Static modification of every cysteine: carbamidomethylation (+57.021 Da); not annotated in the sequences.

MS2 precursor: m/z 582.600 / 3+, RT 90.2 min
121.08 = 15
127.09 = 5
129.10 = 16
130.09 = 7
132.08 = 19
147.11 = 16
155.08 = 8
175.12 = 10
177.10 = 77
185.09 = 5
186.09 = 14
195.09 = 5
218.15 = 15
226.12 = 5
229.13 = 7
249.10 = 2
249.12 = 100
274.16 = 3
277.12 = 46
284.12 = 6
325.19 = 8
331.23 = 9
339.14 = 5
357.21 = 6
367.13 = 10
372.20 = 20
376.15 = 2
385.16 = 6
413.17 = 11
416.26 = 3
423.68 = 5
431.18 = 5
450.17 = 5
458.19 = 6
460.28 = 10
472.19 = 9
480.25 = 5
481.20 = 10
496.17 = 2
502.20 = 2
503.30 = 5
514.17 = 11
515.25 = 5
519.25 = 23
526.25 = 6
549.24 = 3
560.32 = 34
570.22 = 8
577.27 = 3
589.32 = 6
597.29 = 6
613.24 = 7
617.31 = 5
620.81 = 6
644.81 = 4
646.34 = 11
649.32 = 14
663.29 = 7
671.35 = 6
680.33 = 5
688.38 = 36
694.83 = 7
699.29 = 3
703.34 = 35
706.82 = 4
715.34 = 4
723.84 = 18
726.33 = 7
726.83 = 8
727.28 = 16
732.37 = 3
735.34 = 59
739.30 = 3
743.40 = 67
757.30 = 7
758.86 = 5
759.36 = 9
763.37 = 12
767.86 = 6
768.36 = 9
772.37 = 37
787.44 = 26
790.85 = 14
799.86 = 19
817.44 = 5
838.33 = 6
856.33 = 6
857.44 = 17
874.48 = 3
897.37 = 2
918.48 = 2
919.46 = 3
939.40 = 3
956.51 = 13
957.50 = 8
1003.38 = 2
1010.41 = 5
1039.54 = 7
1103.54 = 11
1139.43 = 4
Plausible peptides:
* FEGDGHM[Oxidation]VNPGEEIAK 0.99
Elemental formula: C74H112N20O27S | Intensity explained: 52% | Backbone bonds with an ion: 15 of 15 | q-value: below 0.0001 | Observed mass: 1744.778 Da | Residues whose order the peaks leave open: none
Fragment annotation:
147.11,y1
218.15,y2
331.23,y3
460.28,y4
589.32,y5
646.34,y6
743.40,y7
372.20,y7++
857.44,y8
956.51,y9
1103.54,y10
620.81,y11++
649.32,y12++
706.82,y13++
735.34,y14++
799.86,y15++
277.12,b2
1003.38,b9
502.20,b9++
129.10,y1-H2O
130.09,y1-NH3
1039.54,y10-CH4SO
617.31,y12-CH4SO++
703.34,y14-CH4SO++
726.33,y14-H2O++
726.83,y14-NH3++
767.86,y15-CH4SO++
790.85,y15-H2O++
939.40,b9-CH4SO
570.22,b11-H2O++
249.12,a2
127.09,internal-PG-CO
155.08,internal-PG
195.09,internal-GH
284.12,internal-PGE
367.13,internal-GDGH
413.17,internal-PGEE
526.25,internal-PGEEI
597.29,internal-PGEEIA
768.36,y15-CH4SO++ isotope

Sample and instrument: Sample details: organism: Synechococcus; treatment: cyanophage infection. Proteins were cut into peptides with trypsin. Acquisition: HCD on Q Exactive.